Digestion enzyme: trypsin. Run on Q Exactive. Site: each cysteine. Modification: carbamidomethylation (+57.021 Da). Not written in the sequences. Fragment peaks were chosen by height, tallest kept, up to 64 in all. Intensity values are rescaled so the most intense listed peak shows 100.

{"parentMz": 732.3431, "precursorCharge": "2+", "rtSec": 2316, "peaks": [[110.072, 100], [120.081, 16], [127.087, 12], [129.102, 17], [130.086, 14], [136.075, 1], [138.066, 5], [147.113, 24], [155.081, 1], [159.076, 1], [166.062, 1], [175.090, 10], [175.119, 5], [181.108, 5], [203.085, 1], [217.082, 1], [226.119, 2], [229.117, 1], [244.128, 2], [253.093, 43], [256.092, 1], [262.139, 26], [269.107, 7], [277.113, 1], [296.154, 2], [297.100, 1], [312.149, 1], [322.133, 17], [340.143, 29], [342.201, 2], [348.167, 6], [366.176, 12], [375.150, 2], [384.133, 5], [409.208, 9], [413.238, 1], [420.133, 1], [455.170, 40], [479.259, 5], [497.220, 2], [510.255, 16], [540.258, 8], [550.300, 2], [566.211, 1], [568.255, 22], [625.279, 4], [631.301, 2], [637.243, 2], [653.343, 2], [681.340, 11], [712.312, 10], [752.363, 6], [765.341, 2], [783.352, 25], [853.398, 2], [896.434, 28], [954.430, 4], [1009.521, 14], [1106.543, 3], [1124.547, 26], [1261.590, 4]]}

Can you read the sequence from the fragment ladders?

For the precursor at m/z 732.3431 in charge state 2+, the neutral mass is 1462.672 Da.

y series, C-terminal residue first, counted from water plus a proton (19.018):
y1 147.113: +128.095 = K
y2 262.139: +115.026 = D
y3 409.208: +147.069 = F
y4 510.255: +101.047 = T
y5 625.279: +115.024 = D
y6 712.312: +87.033 = S
y7 783.352: +71.040 = A
y8 896.434: +113.082 = L/I
y9 1009.521: +113.087 = L/I
y10 1124.547: +115.026 = D
y11 1261.590: +137.043 = H
From the final y ion to the whole peptide (MH+): 202.09 = tentatively A + M, or T + T, order unknown

b series | from N-terminus | start H+ (1.007):
b2 203.085: +202.078 = tentatively A + M, or D + S, or T + T, order unknown
b3 340.143: +137.058 = H
b4 455.170: +115.027 = D
b5 568.255: +113.085 = L/I
b6 681.340: +113.085 = L/I
b 954.430: +273.090 = a gap, not read here

So far the sequence reads <202.078>HDLLASDTFDK, with masses in place of the unread parts. Any L could be I.

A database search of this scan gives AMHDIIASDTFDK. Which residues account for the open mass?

Gap 202.078 -> AM (202.078)
The whole peptide comes to 1462.676 Da, against 1462.672 measured.

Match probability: 99%
Ion assignments:
110.072,immonium H
120.081,immonium F
129.102,y1-H2O
130.086,y1-NH3
147.113,y1
159.076,AS internal
175.090,a2
203.085,b2
217.082,DT internal
229.117,DI internal
244.128,y2-H2O
253.093,HD internal
262.139,y2
269.107,MH internal
312.149,a3
322.133,b3-H2O
340.143,b3
342.201,DII internal
366.176,HDI internal
375.150,ASDT internal
384.133,MHD internal
409.208,y3
413.238,DIIA internal
455.170,b4
479.259,HDII internal
497.220,MHDI internal
510.255,y4
540.258,a5
568.255,b5
625.279,y5
631.301,y11^2
653.343,a6
681.340,b6
712.312,y6
765.341,y7-H2O
783.352,y7
896.434,y8
954.430,b9
1009.521,y9
1106.543,y10-H2O
1124.547,y10
1261.590,y11